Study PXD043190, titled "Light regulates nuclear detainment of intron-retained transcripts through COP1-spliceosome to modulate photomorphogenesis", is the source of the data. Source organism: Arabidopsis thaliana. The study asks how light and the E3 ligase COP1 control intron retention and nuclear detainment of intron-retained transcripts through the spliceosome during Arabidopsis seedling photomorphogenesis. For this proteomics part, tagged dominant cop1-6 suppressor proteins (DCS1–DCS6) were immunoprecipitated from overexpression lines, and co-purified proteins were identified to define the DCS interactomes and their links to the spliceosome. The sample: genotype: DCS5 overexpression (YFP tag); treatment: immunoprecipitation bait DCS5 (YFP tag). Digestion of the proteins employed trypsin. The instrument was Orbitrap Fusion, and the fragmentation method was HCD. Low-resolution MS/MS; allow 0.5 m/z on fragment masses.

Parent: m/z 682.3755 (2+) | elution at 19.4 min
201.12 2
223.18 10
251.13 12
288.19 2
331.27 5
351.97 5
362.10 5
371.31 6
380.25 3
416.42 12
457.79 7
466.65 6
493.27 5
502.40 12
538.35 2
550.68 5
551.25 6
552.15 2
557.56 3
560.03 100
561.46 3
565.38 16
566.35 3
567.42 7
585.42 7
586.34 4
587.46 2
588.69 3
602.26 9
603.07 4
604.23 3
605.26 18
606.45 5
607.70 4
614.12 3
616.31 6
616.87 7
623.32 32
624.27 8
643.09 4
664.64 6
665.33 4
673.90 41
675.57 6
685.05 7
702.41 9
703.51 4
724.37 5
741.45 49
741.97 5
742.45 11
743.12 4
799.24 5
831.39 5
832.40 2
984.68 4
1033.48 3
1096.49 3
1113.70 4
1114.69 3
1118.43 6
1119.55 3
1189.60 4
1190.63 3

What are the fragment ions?
y2 +RR (331.27) | y6 (741.45) | y8 +KD (984.68) | y9 +E (1113.70) | b2 +HI (251.13) | b3 +E (380.25) | b5 +KD (623.32) | b9 (1033.48) | b10 +R (1189.60) | y6-NH3 (724.37) | y9-NH3 (1096.49) | b3-H2O (362.10) | b5-H2O (605.26) | b6-H2O (702.41) | a2 (223.18) | b5-H2O isotope (606.45) | b5 isotope (624.27) | b6-H2O isotope (703.51) | y9 isotope (1114.69) | b10 isotope (1190.63)

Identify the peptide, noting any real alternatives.
HIEKDPALERR
ID confidence: almost certain

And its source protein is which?
Chaperone protein ClpC1, chloroplastic (CLPC1, Q9FI56), residues 417 to 427; the same sequence is also encoded elsewhere (other genes: 4).

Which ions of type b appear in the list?
b2, b3, b5, b9 and b10.

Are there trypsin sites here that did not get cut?
The number of missed sites is 2: after K4 and R10.